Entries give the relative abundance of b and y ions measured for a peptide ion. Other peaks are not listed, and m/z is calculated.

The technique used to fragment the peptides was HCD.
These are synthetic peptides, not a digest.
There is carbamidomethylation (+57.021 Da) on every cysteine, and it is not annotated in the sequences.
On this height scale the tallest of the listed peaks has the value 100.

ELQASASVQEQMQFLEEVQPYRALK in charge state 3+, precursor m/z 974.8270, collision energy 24
<peaks>
• (371.193, 33%) = b3
• (442.230, 14%) = b4
• (529.262, 8%) = b5
• (600.299, 6%) = b6
• (687.331, 7%) = b7
• (746.912, 5%) = y12++
• (747.451, 15%) = y6
• (875.510, 7%) = y7
• (876.461, 5%) = y14++
• (940.490, 13%) = y15++
• (1005.012, 19%) = y16++
• (1069.041, 47%) = y17++
• (1118.575, 38%) = y18++
• (1162.091, 96%) = y19++
• (1197.610, 56%) = y20++
• (1241.126, 100%) = y21++
• (1276.644, 68%) = y22++
• (1332.142, 11%) = b23++
• (1340.674, 20%) = y23++
</peaks>

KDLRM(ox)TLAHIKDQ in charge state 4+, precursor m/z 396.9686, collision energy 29
<peaks>
• (147.076, 99%) = y1
• (244.129, 14%) = b2
• (252.145, 4%) = y4++
• (262.103, 15%) = y2
• (320.674, 54%) = y5++
• (356.193, 24%) = y6++
• (357.213, 11%) = b3
• (390.198, 39%) = y3
• (412.735, 7%) = y7++
• (437.744, 11%) = b7++
• (447.915, 50%) = y11+++
• (473.263, 18%) = b8++
• (480.266, 10%) = b12+++
• (486.257, 100%) = y12+++
• (503.282, 57%) = y4
• (541.792, 14%) = b9++
• (598.334, 10%) = b10++
• (640.341, 23%) = y5
• (711.378, 8%) = y6
</peaks>

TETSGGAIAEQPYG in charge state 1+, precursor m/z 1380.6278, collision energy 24
<peaks>
• (239.103, 4%) = y2
• (332.145, 1%) = b3
• (336.155, 14%) = y3
• (419.177, 1%) = b4
• (464.214, 19%) = y4
• (533.220, 1%) = b6
• (593.257, 2%) = y5
• (604.257, 13%) = b7
• (664.294, 11%) = y6
• (717.341, 32%) = b8
• (777.378, 10%) = y7
• (788.378, 21%) = b9
• (848.415, 2%) = y8
• (905.436, 3%) = y9
• (917.421, 30%) = b10
• (962.458, 4%) = y10
• (1045.480, 100%) = b11
• (1049.490, 3%) = y11
• (1142.532, 3%) = b12
• (1150.537, 4%) = y12
• (1305.596, 10%) = b13
</peaks>

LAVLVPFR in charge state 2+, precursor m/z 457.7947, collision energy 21
<peaks>
• (175.119, 2%) = y1
• (185.128, 95%) = b2
• (259.658, 3%) = y4++
• (284.197, 65%) = b3
• (316.200, 1%) = y5++
• (322.187, 1%) = y2
• (365.734, 43%) = y6++
• (397.281, 29%) = b4
• (401.253, 2%) = y7++
• (419.240, 96%) = y3
• (496.349, 14%) = b5
• (518.309, 88%) = y4
• (593.402, 1%) = b6
• (631.393, 100%) = y5
• (730.461, 70%) = y6
• (740.471, 1%) = b7
• (801.498, 17%) = y7
</peaks>

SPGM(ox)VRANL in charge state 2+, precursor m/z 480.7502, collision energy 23
<peaks>
• (132.102, 4%) = y1
• (185.092, 21%) = b2
• (242.114, 7%) = b3
• (246.145, 4%) = y2
• (317.182, 2%) = y3
• (358.181, 1%) = b7++
• (360.197, 1%) = y6++
• (388.708, 10%) = y7++
• (389.149, 15%) = b4
• (415.203, 28%) = b8++
• (437.234, 100%) = y8++
• (473.283, 13%) = y4
• (488.217, 6%) = b5
• (572.352, 21%) = y5
• (644.318, 4%) = b6
• (715.356, 5%) = b7
• (776.408, 55%) = y7
• (829.398, 4%) = b8
• (873.461, 4%) = y8
</peaks>

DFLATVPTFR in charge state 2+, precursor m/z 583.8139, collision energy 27
<peaks>
• (175.119, 3%) = y1
• (263.103, 85%) = b2
• (376.187, 43%) = b3
• (423.235, 1%) = y3
• (447.224, 11%) = b4
• (452.766, 1%) = y8++
• (520.288, 83%) = y4
• (548.271, 5%) = b5
• (619.356, 27%) = y5
• (647.340, 1%) = b6
• (720.404, 83%) = y6
• (791.441, 100%) = y7
• (904.525, 32%) = y8
</peaks>

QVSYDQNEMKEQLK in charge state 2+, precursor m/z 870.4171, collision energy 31
<peaks>
• (147.113, 62%) = y1
• (228.134, 67%) = b2
• (260.197, 59%) = y2
• (315.166, 27%) = b3
• (388.255, 32%) = y3
• (517.298, 53%) = y4
• (631.806, 27%) = y10++
• (645.393, 39%) = y5
• (713.338, 34%) = y11++
• (756.854, 100%) = y12++
• (776.433, 39%) = y6
• (806.388, 41%) = y13++
• (905.476, 28%) = y7
• (1019.519, 53%) = y8
• (1262.604, 63%) = y10
• (1425.668, 49%) = y11
• (1512.700, 88%) = y12
</peaks>

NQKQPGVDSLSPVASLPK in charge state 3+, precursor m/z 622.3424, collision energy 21
<peaks>
• (147.113, 1%) = y1
• (243.109, 18%) = b2
• (244.166, 10%) = y2
• (327.172, 4%) = b6++
• (356.224, 39%) = y7++
• (357.250, 2%) = y3
• (371.204, 2%) = b3
• (376.706, 12%) = b7++
• (399.740, 28%) = y8++
• (434.220, 12%) = b8++
• (444.282, 3%) = y4
• (456.282, 2%) = y9++
• (477.736, 30%) = b9++
• (499.262, 12%) = b4
• (499.798, 2%) = y10++
• (515.319, 5%) = y5
• (534.278, 41%) = b10++
• (557.311, 3%) = y11++
• (577.794, 61%) = b11++
• (596.315, 1%) = b5
• (614.387, 4%) = y6
• (626.320, 2%) = b12++
• (635.356, 1%) = y13++
• (653.337, 4%) = b6
• (675.854, 2%) = b13++
• (683.882, 13%) = y14++
• (711.440, 100%) = y7
• (747.912, 2%) = y15++
• (752.405, 8%) = b7
• (754.889, 1%) = b15++
• (798.472, 78%) = y8
• (811.431, 3%) = b16++
• (811.959, 28%) = y16++
• (867.432, 5%) = b8
• (875.989, 1%) = y17++
• (911.556, 9%) = y9
• (954.464, 5%) = b9
• (998.588, 7%) = y10
• (1067.548, 6%) = b10
• (1113.615, 11%) = y11
• (1154.580, 6%) = b11
</peaks>

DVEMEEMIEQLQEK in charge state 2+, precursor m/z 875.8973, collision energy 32
<peaks>
• (147.113, 14%) = y1
• (215.103, 92%) = b2
• (276.155, 20%) = y2
• (344.145, 100%) = b3
• (404.214, 34%) = y3
• (475.186, 19%) = b4
• (517.298, 41%) = y4
• (604.228, 16%) = b5
• (645.357, 34%) = y5
• (733.271, 24%) = b6
• (774.399, 72%) = y6
• (864.311, 12%) = b7
• (887.483, 58%) = y7
• (977.395, 5%) = b8
• (1018.524, 46%) = y8
• (1106.438, 1%) = b9
• (1147.566, 45%) = y9
• (1276.609, 44%) = y10
• (1407.649, 22%) = y11
• (1536.692, 10%) = y12
</peaks>

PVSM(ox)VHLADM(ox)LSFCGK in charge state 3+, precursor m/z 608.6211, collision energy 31
<peaks>
• (147.113, 23%) = y1
• (197.128, 58%) = b2
• (204.134, 25%) = y2
• (284.160, 9%) = b3
• (334.165, 54%) = b6++
• (356.178, 5%) = y6++
• (364.165, 39%) = y3
• (390.707, 24%) = b7++
• (426.226, 20%) = b8++
• (429.696, 5%) = y7++
• (431.196, 7%) = b4
• (483.739, 30%) = b9++
• (511.233, 23%) = y4
• (530.264, 11%) = b5
• (557.257, 25%) = b10++
• (598.265, 44%) = y5
• (613.799, 8%) = b11++
• (647.800, 16%) = y11++
• (657.315, 5%) = b12++
• (667.323, 24%) = b6
• (697.334, 12%) = y12++
• (711.349, 21%) = y6
• (770.852, 8%) = y13++
• (814.367, 100%) = y14++
• (858.385, 14%) = y7
• (863.902, 50%) = y15++
• (966.471, 5%) = b9
• (973.412, 17%) = y8
• (1044.449, 36%) = y9
• (1157.533, 12%) = y10
• (1294.592, 5%) = y11
</peaks>

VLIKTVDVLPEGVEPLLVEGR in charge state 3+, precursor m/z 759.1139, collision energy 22
<peaks>
• (175.119, 2%) = y1
• (213.160, 3%) = b2
• (232.140, 2%) = y2
• (326.244, 1%) = b3
• (361.183, 5%) = y3
• (392.240, 16%) = y7++
• (434.779, 2%) = b8++
• (456.761, 3%) = y8++
• (460.251, 7%) = y4
• (491.321, 4%) = b9++
• (534.806, 2%) = y10++
• (539.847, 2%) = b10++
• (573.336, 4%) = y5
• (604.368, 3%) = b11++
• (632.879, 9%) = b12++
• (647.854, 100%) = y12++
• (654.455, 2%) = b6
• (682.413, 7%) = b13++
• (704.396, 4%) = y13++
• (746.935, 6%) = b14++
• (769.482, 6%) = b7
• (783.472, 42%) = y7
• (852.003, 2%) = b16++
• (868.550, 19%) = b8
• (912.515, 15%) = y8
• (981.634, 47%) = b9
• (1011.583, 3%) = y9
• (1068.605, 7%) = y10
• (1197.647, 3%) = y11
• (1264.751, 4%) = b12
• (1294.700, 10%) = y12
• (1363.820, 2%) = b13
• (1492.862, 2%) = b14
</peaks>

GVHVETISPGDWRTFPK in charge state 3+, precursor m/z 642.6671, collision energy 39
<peaks>
• (147.113, 100%) = y1
• (157.097, 8%) = b2
• (244.166, 42%) = y2
• (294.156, 70%) = b3
• (391.234, 9%) = y3
• (393.224, 13%) = b4
• (417.735, 11%) = y6++
• (522.267, 15%) = b5
• (552.285, 21%) = y9++
• (623.315, 22%) = b6
• (834.462, 47%) = y6
• (1006.510, 15%) = y8
• (1103.563, 34%) = y9
• (1190.595, 13%) = y10
</peaks>